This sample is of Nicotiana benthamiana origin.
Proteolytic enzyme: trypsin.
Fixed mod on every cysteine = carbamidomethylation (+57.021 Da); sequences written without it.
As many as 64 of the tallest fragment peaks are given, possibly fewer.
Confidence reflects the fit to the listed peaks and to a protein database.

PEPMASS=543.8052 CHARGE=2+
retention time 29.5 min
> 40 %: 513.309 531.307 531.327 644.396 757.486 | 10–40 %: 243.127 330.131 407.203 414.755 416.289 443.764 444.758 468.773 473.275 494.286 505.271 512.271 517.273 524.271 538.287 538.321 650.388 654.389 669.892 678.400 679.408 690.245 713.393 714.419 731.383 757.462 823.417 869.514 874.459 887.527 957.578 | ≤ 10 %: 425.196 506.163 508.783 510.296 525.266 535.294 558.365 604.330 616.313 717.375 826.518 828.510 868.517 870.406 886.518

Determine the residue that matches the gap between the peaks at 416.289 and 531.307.
Spacing 115.018 -> aspartate (D), residue mass 115.027.

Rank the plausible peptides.
* EAELIDLGVK: 99%

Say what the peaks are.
{"b3": 330.13, "y4": 416.29, "b4-H2O": 425.20, "y8^2": 443.76, "y5-H2O": 513.31, "y5": 531.31, "parent-NH3^2": 535.29, "b5-H2O": 538.29, "y6": 644.40, "y7": 757.49, "b8-H2O": 823.42, "y8-H2O": 868.52, "y8-NH3": 869.51, "y8": 886.52, "y9": 957.58}

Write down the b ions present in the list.
b3.